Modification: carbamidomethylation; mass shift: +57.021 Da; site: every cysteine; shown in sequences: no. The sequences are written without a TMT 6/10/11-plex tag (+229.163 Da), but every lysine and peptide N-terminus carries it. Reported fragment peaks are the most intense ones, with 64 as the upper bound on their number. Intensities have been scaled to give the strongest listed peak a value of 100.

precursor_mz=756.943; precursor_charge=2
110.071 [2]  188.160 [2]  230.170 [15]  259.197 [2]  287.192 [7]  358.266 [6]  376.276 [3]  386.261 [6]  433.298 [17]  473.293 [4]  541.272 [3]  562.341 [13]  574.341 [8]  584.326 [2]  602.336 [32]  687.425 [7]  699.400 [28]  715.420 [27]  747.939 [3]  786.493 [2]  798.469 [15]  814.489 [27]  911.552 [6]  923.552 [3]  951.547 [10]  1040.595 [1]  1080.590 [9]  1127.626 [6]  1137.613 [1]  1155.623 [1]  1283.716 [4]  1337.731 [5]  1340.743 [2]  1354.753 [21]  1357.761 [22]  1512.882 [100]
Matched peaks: 376.276 -> y1 +K, 433.298 -> y2 +G, 562.341 -> y3 +E, 699.400 -> y4 +H, 798.469 -> y5 +V, 911.552 -> y6 +I, 1040.595 -> y7 +E, 1127.626 -> y8 +S, 287.192 -> b1 +G, 386.261 -> b2 +V, 473.293 -> b3 +S, 602.336 -> b4 +E, 715.420 -> b5 +I, 814.489 -> b6 +V, 951.547 -> b7 +H, 1080.590 -> b8 +E, 1137.613 -> b9 +G, 584.326 -> b4-H2O, 259.197 -> a1, 358.266 -> a2, 574.341 -> a4, 687.425 -> a5, 786.493 -> a6, 923.552 -> a7, 747.939 -> parent-H2O++, 1512.882 -> parent, 110.071 -> immonium H, 230.170 -> cleaved tag
ID: GVSEIVHEGK - 99%
Molecular formula: C61[13C]8H115N15[15N]2O20
Bond coverage: 9 of 9
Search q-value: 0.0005
Protein: Fatty acid-binding protein, liver (Fabp1, P12710)
Residues: 37-46
Measured neutral mass: 1511.871 Da
Residues whose order the peaks leave open: none

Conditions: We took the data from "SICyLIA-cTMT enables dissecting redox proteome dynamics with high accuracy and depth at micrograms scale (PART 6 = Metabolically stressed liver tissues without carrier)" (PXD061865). The specimen is from Mus musculus. Sample details: strain: C57BL/6J background; material: liver; tmt channels: wild type and ob/ob mouse livers. Proteins were cut into peptides with trypsin. Data acquired on Orbitrap Fusion Lumos. These are deconvoluted peaks, so an ion of higher charge, the precursor included, can appear at its 1+ m/z.